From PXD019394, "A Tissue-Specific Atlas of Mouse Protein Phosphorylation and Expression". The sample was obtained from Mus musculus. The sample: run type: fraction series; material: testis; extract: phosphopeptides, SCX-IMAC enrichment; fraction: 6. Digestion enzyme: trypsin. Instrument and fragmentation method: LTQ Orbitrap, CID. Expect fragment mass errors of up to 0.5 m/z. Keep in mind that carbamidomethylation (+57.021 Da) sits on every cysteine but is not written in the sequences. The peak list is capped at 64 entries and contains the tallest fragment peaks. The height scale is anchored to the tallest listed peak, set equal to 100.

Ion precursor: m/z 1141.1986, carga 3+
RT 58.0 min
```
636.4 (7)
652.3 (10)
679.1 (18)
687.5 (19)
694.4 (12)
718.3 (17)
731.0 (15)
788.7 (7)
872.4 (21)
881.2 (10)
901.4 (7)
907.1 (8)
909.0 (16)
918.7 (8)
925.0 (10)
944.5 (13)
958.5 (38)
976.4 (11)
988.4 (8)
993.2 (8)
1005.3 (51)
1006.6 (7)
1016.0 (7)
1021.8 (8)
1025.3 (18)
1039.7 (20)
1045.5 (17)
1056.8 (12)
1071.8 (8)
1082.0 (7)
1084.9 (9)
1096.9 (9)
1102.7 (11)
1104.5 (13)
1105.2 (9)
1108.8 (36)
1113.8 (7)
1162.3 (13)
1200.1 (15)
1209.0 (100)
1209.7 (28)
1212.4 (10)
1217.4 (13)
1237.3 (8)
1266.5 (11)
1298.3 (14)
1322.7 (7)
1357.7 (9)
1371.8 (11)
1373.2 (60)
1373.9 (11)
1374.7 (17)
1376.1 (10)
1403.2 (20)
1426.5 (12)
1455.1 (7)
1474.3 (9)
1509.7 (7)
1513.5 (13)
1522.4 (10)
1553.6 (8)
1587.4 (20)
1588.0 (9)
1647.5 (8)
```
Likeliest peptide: WTPKS(ph)PLDPDSGLLSCTLPNGFGGLSGPEGER
Est. probability: 65%
Not ruled out: WT(ph)PKSPLDPDSGLLSCTLPNGFGGLSGPEGER, 30%
These differ only in where the modification sits.
Source protein: Sentrin-specific protease 3 (Senp3, Q9EP97)
Location: 222-253
Taxon: Mus musculus
Observed mass: 3420.574 Da
Ion assignments for the leading candidate: 679.1 -> b6-H3PO4, 731.0 -> y7, 788.7 -> b15-H3PO4^2+, 901.4 -> y9, 907.1 -> b8-H3PO4, 958.5 -> y10, 1005.3 -> b8, 1021.8 -> y20-H2O^2+, 1025.3 -> b18^2+, 1045.5 -> y30^3+, 1102.7 -> y22^2+, 1105.2 -> y11, 1108.8 -> parent-H3PO4^3+, 1162.3 -> y12, 1209.0 -> y24^2+, 1217.4 -> b10, 1266.5 -> y25^2+, 1371.8 -> y27^2+, 1373.2 -> y14, 1455.1 -> y28^2+, 1474.3 -> b13, 1587.4 -> y16 or b14